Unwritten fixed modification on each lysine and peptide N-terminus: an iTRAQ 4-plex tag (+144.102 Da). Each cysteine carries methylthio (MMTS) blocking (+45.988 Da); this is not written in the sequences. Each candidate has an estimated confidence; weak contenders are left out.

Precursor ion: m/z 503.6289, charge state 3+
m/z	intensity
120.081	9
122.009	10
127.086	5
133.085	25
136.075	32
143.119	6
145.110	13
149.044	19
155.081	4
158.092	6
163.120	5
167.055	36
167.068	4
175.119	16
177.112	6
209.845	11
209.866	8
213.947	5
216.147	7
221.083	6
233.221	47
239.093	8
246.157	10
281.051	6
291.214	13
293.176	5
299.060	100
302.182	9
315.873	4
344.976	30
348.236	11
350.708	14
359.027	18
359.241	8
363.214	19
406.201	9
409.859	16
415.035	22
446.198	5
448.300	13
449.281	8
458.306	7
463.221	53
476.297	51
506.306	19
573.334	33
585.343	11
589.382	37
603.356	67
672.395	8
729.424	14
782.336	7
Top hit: AFLLYGPPGTGK
Match probability: 0.99
Formula: C67[13C]6H113N15[15N]2O17
Explained intensity: 37%
Measured neutral mass: 1507.865 Da
Order not shown by the fragments: Y5-G6
Marked peaks:
120.081	9	immonium F
122.009	10	?
127.086	5	?
133.085	25	?
136.075	32	immonium Y
143.119	6	?
145.110	13	whole tag
149.044	19	?
155.081	4	?
158.092	6	?
163.120	5	?
167.055	36	?
167.068	4	?
175.119	16	?
177.112	6	?
209.845	11	?
209.866	8	?
213.947	5	?
216.147	7	b1
221.083	6	?
233.221	47	?
239.093	8	?
246.157	10	?
281.051	6	?
291.214	13	y1
293.176	5	y5-H2O^2
299.060	100	?
302.182	9	y5^2
315.873	4	?
344.976	30	?
348.236	11	y2
350.708	14	y6^2
359.027	18	?
359.241	8	?
363.214	19	b2
406.201	9	?
409.859	16	?
415.035	22	?
446.198	5	?
448.300	13	a3
449.281	8	y3
458.306	7	?
463.221	53	?
476.297	51	b3
506.306	19	y4
573.334	33	?
585.343	11	y5-H2O
589.382	37	b4
603.356	67	y5
672.395	8	?
729.424	14	?
782.336	7	?
Likely interfering peptide: TIVDVGCGIGGSSR [z=3] - y1 175.119, b2 359.241, y4 406.201, b3 458.306, y5 463.221, b4 573.334, b6 729.424

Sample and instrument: The study covers Triticum aestivum and Triticum turgidum subsp. durum. Experimental condition: material: wholemeal flour (grain); extract: total extractable protein (50% 1-propanol, Tris-HCl, DTT), tryptic peptides; itraq mix: control cultivar (114, 116) and ATI-silenced line (115, 117). The proteins were cleaved with trypsin. Mass spectrometer: Q Exactive HF.